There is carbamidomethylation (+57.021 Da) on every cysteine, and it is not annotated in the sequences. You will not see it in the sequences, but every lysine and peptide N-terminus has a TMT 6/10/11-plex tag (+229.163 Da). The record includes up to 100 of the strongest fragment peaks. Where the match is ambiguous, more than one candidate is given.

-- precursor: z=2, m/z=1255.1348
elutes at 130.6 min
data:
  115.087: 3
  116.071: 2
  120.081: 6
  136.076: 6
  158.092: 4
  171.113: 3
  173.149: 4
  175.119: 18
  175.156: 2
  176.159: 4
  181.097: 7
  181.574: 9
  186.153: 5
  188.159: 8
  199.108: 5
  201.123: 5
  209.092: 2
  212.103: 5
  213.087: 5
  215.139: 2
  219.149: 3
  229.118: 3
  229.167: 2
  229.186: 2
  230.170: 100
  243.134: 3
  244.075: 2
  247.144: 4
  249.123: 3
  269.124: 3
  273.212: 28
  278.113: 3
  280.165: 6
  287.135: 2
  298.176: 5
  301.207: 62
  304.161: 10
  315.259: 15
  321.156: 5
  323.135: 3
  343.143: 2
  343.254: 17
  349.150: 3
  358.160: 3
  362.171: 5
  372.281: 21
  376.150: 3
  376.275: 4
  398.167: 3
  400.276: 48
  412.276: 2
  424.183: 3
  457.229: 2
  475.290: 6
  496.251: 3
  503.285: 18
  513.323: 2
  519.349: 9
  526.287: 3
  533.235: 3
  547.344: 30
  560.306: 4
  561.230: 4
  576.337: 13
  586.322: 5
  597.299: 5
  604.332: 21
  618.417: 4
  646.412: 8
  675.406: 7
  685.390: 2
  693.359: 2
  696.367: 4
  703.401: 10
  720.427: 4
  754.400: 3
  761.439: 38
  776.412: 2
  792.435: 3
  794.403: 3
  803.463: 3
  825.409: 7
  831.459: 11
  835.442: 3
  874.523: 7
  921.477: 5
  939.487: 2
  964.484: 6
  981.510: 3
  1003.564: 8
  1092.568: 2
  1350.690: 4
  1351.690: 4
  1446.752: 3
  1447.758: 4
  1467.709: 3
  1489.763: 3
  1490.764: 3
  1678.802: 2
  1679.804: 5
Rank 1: ICTVQPNPDYGGAITFLEER
Probability correct: 99%
Molecular formula: C108[13C]4H174N27[15N]O35S
Theoretical neutral mass: 2508.2522 Da
Share of listed intensity explained: 38%
Bond coverage: 11 of 19
Protein match: Aminoacylase-1 (Acy1, Q99JW2)
Organism: Mus musculus
Explained peaks: 175.119 = y1 | 304.161 = y2 | 693.359 = y5 | 794.403 = y6 | 1092.568 = y10 | 1467.709 = y13 | 1678.802 = y15 | 343.254 = b1 | 503.285 = b2 | 604.332 = b3 | 703.401 = b4 | 831.459 = b5 | 158.092 = y1-NH3 | 287.135 = y2-NH3 | 586.322 = b3-H2O | 685.390 = b4-H2O | 315.259 = a1 | 475.290 = a2 | 576.337 = a3 | 675.406 = a4 | 803.463 = a5 | 278.113 = int(YGG) | 349.150 = int(YGGA) | 376.150 = int(PDY) | 424.183 = int(PNPD) | 561.230 = int(PDYGGA) | 120.081 = immonium F | 136.076 = immonium Y | 230.170 = tag ion

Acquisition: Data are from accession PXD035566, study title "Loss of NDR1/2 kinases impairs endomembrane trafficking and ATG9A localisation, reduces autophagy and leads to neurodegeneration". Sample species: Mus musculus. Sample conditions: strain: C57BL/6J background; material: hippocampus; time: postnatal day 20; extract: total proteome (phospho-enrichment flow-through), high-pH reversed-phase fraction; tmt mix: 5 control and 5 Ndr1/2 double knockout hippocampi; fraction: high-pH fraction 4. Protease for the digest: trypsin. Instrument: Orbitrap Eclipse, HCD.